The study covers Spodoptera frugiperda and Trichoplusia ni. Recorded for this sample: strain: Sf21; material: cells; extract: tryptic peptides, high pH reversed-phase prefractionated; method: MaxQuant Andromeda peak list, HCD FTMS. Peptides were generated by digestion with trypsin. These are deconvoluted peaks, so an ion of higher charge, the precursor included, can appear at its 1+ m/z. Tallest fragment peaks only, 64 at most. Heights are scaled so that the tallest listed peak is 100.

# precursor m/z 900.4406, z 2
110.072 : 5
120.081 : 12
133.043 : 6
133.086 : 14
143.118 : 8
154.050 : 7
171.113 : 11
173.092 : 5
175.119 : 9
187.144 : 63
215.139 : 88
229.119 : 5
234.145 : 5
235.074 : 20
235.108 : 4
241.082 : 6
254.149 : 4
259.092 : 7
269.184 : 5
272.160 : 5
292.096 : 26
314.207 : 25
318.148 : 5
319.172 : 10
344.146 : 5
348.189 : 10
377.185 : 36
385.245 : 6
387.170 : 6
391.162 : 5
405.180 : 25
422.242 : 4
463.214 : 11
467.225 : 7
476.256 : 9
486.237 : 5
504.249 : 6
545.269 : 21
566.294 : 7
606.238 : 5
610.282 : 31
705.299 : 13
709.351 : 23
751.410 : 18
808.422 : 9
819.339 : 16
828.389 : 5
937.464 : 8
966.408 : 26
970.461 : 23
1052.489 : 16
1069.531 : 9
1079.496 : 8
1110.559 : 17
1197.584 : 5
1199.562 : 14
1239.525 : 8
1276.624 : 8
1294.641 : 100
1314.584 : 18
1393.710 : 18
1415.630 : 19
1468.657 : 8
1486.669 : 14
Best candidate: TLVATN(+0.98)FDEVVFDNSK (very high, 99%)
Calculated monoisotopic mass: 1798.8625 Da; Matched intensity: 41%; Bonds covered: 13 of 15; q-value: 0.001; Residues the ladder does not order: T1-L2, S15-K16
What each peak is:
- 120.081: imm. F
- 187.144: a2
- 215.139: b2
- 234.145: y2
- 254.149: int(VAT-H2O)
- 272.160: int(VAT)
- 314.207: b3
- 344.146: int(DEV)
- 348.189: y3
- 385.245: b4
- 463.214: y4
- 610.282: y5
- 709.351: y6
- 808.422: y7
- 937.464: y8
- 1052.489: y9
- 1199.562: y10
- 1314.584: y11
- 1415.630: y12
- 1468.657: y13-H2O
- 1486.669: y13